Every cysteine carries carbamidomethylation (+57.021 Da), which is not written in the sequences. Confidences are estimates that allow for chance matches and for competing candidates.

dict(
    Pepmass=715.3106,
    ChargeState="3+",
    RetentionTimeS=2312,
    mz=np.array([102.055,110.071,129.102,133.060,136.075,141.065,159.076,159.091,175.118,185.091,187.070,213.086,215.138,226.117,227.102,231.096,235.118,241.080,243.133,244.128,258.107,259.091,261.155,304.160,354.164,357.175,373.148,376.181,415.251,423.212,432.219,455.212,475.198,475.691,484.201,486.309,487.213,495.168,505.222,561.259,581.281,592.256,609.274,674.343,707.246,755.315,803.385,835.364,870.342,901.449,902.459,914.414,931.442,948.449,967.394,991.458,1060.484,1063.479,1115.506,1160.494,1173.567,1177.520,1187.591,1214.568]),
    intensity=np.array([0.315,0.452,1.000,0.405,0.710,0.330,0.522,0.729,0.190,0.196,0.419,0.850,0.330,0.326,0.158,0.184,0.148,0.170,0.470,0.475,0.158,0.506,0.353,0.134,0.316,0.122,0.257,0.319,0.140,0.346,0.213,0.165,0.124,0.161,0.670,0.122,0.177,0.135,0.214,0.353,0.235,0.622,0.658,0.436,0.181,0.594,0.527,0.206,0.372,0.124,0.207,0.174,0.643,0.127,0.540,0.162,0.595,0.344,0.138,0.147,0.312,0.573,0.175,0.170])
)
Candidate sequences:
1. GEWVHPEIDNPDYSEDKN 0.99
Modifications: none; Error: -1.4 ppm; Share of listed intensity explained: 63%; From protein: Calreticulin (LOC116307343, A0A6P8J0L6); Residues: 286-303; Precursor neutral mass: 2142.910 Da; Termini: one end was not made by the enzyme; Order taken from the database: G1-E2, V4-H5, P6-E7
Marked peaks: 102.055: E immonium, 110.071: H immonium, 133.060: y1, 136.075: Y immonium, 159.076: a2, 159.091: W immonium, 185.091: int PD-CO, 187.070: b2, 213.086: int PD, 215.138: int EI-CO, 227.102: int PE, 235.118: int HP, 243.133: int EI, 244.128: y2-NH3, 261.155: y2, 373.148: b3, 376.181: y3, 423.212: int WVH, 455.212: int PEID, 475.198: y8-H2O++, 475.691: y8-NH3++, 484.201: y8++, 487.213: y4-H2O, 495.168: int DYSE, 505.222: y4, 581.281: a5, 592.256: y5, 609.274: b5, 707.246: int PDYSED, 755.315: y6, 835.364: b7, 870.342: y7, 948.449: b8, 967.394: y8, 1063.479: b9, 1160.494: b10-NH3, 1177.520: b10

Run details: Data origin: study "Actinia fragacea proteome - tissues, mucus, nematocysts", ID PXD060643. The sample was sourced from Actinia fragacea. Recorded for this sample: extract: SDT buffer protein extract, trypsin digest. The sample was digested using trypsin. Spectra from Q Exactive HF, fragmentation method HCD.